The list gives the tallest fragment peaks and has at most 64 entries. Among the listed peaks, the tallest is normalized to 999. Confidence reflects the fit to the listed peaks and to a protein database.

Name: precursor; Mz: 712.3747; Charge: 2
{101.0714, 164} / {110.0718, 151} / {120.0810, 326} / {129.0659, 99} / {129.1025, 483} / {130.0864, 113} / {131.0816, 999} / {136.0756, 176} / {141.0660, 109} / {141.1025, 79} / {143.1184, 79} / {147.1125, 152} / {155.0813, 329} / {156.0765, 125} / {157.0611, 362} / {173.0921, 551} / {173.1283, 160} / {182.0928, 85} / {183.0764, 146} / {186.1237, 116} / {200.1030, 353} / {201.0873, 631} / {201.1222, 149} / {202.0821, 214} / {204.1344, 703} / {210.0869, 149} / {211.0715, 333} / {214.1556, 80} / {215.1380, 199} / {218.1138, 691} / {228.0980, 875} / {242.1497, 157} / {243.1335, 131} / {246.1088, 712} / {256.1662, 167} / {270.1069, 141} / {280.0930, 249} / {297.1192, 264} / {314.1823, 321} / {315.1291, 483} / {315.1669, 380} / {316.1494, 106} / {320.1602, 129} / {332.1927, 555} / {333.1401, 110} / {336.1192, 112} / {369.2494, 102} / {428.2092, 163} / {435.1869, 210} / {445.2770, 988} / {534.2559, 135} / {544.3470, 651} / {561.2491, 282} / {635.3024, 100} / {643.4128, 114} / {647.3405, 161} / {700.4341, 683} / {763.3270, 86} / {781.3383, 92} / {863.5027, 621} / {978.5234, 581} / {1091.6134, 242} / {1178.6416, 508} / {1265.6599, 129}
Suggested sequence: [Carbamidomethyl]-TSSLDYGVVLQGK
Probability: 85%
Modifications: carbamidomethylation on the N-terminus | Monoisotopic mass: 1422.7355 Da | Share of listed intensity explained: 71% | Bonds covered: 12 of 12 | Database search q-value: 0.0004 | Protein match: Cupin type-2 domain-containing protein (BJF96_g7745, A0A2J8BW10) | Location: 105-117 | Residues whose order the peaks leave open: none
Explained peaks:
{101.0714, 164} "immonium Q" / {110.0718, 151} "unassigned" / {120.0810, 326} "unassigned" / {129.0659, 99} "unassigned" / {129.1025, 483} "y1-H2O" / {130.0864, 113} "y1-NH3" / {131.0816, 999} "a1" / {136.0756, 176} "immonium Y" / {141.0660, 109} "unassigned" / {141.1025, 79} "unassigned" / {143.1184, 79} "unassigned" / {147.1125, 152} "y1" / {155.0813, 329} "unassigned" / {156.0765, 125} "unassigned" / {157.0611, 362} "unassigned" / {173.0921, 551} "unassigned" / {173.1283, 160} "int(SL-CO)" / {182.0928, 85} "unassigned" / {183.0764, 146} "unassigned" / {186.1237, 116} "y2-H2O" / {200.1030, 353} "unassigned" / {201.0873, 631} "unassigned" / {201.1222, 149} "int(SL)" / {202.0821, 214} "unassigned" / {204.1344, 703} "y2" / {210.0869, 149} "unassigned" / {211.0715, 333} "unassigned" / {214.1556, 80} "int(LQ-CO)" / {215.1380, 199} "unassigned" / {218.1138, 691} "a2" / {228.0980, 875} "b2-H2O" / {242.1497, 157} "int(LQ)" / {243.1335, 131} "unassigned" / {246.1088, 712} "b2" / {256.1662, 167} "int(GVV)" / {270.1069, 141} "unassigned" / {280.0930, 249} "unassigned" / {297.1192, 264} "unassigned" / {314.1823, 321} "y3-H2O" / {315.1291, 483} "b3-H2O" / {315.1669, 380} "y3-NH3" / {316.1494, 106} "int(SLD)" / {320.1602, 129} "int(YGV)" / {332.1927, 555} "y3" / {333.1401, 110} "b3" / {336.1192, 112} "int(DYG)" / {369.2494, 102} "int(GVVL)" / {428.2092, 163} "b4-H2O" / {435.1869, 210} "int(DYGV)" / {445.2770, 988} "y4" / {534.2559, 135} "unassigned" / {544.3470, 651} "y5" / {561.2491, 282} "b5" / {635.3024, 100} "unassigned" / {643.4128, 114} "y6" / {647.3405, 161} "unassigned" / {700.4341, 683} "y7" / {763.3270, 86} "b7-H2O" / {781.3383, 92} "b7" / {863.5027, 621} "y8" / {978.5234, 581} "y9" / {1091.6134, 242} "y10" / {1178.6416, 508} "y11" / {1265.6599, 129} "y12"

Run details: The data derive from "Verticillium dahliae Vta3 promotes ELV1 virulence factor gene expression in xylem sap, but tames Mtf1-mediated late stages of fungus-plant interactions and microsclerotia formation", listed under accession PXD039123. Sample source (organism): Verticillium dahliae JR2. Mycelium grown 5 days in potato dextrose medium; protein extraction, GFP-Trap agarose pull-down, chloroform-methanol extraction, trypsin digest with RapiGest, StageTip cleanup; nanoLC-MS/MS on Q Exactive HF (HCD), MaxQuant/Perseus label-free analysis. Recorded for this sample: strain: JR2; material: mycelium; medium: potato dextrose medium; time: 5 days growth; extract: GFP-Trap pull-down eluate. The sample was digested using trypsin. Measurements were performed with Q Exactive HF as the instrument. Peaks come from MaxQuant's processed lists, in which most multiply charged fragments are given as 1+.